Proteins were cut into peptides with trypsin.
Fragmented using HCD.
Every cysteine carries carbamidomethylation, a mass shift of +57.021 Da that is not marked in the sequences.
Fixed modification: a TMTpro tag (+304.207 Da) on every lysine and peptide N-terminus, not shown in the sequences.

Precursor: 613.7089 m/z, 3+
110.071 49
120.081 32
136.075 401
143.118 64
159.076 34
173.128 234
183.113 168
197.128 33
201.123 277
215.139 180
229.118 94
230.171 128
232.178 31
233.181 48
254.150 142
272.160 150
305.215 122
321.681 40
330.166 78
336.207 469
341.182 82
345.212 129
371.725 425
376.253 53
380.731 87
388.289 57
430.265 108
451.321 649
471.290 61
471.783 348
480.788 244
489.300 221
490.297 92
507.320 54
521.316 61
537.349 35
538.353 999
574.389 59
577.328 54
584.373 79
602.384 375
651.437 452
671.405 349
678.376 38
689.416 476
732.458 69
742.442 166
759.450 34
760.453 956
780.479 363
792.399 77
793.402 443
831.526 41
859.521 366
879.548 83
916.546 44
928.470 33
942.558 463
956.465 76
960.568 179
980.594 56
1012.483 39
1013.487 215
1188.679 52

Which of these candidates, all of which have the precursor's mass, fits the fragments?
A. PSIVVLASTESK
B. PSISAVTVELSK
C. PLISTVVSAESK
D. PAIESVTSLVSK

Candidate B. Compare the matched b and y ions: 4 for A, 13 for B, 2 for C and 2 for D.

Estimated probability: 99%
Fragment ions: internal SA at 159.076, internal SI-CO at 173.128, internal SI-H2O at 183.113, internal SI at 201.123, internal VE at 229.118, internal ISA-H2O at 254.150, internal ISA at 272.160, intact tag at 305.215, internal TVE at 330.166, y1 at 451.321, b2-H2O at 471.290, b2 at 489.300, y2 at 538.353, a3 at 574.389, b3-H2O at 584.373, b3 at 602.384, y3 at 651.437, b4-H2O at 671.405, b4 at 689.416, a5 at 732.458, b5-H2O at 742.442, b5 at 760.453, y4 at 780.479, a6 at 831.526, b6 at 859.521, y5 at 879.548, b7-H2O at 942.558, b7 at 960.568, y6 at 980.594, b9 at 1188.679